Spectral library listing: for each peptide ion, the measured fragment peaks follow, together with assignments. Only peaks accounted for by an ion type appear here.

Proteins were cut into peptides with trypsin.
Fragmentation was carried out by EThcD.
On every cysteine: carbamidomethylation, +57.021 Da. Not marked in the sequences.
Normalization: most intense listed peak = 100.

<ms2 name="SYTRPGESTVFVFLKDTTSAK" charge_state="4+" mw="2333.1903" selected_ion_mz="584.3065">
<MZ>606.284 656.349 656.683 670.372 670.873 679.350 695.370 695.705 720.894 734.381 801.417 808.390 828.932 857.434 895.425 996.467 1024.027 1024.527 1103.060 1242.606</MZ>
<rel>20.2 38.0 55.6 27.8 31.8 64.6 30.7 61.6 55.0 29.0 47.4 19.7 100.0 21.5 53.4 25.5 26.7 45.2 25.1 20.4</rel>
<assignment>"z6" "z18(3+)" "z18(3+)+i" "z12(2+)" "z12(2+)+i" "c6" "y19(3+)" "y19(3+)+i" "z13(2+)" "z7" "c14(2+)" "c7" "z15(2+)" "z16(2+)" "c8" "c9" "c18(2+)" "c18(2+)+i" "c20(2+)" "c11"</assignment>
</ms2>
P(correct): 99%